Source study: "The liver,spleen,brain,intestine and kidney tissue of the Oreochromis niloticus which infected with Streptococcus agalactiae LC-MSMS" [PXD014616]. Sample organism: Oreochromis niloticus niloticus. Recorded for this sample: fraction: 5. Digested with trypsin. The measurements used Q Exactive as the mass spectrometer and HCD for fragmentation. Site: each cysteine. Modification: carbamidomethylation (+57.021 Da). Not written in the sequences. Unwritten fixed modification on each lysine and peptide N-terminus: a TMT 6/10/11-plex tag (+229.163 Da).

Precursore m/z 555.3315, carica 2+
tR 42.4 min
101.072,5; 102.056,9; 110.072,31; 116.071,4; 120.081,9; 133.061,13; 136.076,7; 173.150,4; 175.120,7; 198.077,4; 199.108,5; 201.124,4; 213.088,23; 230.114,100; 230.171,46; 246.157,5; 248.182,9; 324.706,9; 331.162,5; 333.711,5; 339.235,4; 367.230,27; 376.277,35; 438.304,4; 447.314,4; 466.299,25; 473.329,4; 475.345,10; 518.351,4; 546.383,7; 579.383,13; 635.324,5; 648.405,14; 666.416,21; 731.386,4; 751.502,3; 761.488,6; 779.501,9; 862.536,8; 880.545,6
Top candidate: HVLSLTPN (99%)
PTMs: only the fixed ones
Elemental formula: C47[13C]4H85N12[15N]O14
Mass error: +3.7 ppm
Intensity explained: 74%
Cleavages seen: 7 of 7
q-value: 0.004
Observed mass: 1108.648 Da
Termini: one end was not made by the enzyme
Order taken from the database: none
Fragment matches:
- imm H, 110.072
- y1, 133.061
- int TP, 199.108
- int LS, 201.124
- y2-NH3, 213.088
- y2, 230.114
- cleaved tag, 230.171
- b4-H2O^2, 324.706
- y3, 331.162
- b4^2, 333.711
- a1, 339.235
- b1, 367.230
- a2, 438.304
- b2, 466.299
- b3, 579.383
- b4-H2O, 648.405
- b4, 666.416
- a5, 751.502
- b5-H2O, 761.488
- b5, 779.501
- b6-H2O, 862.536
- b6, 880.545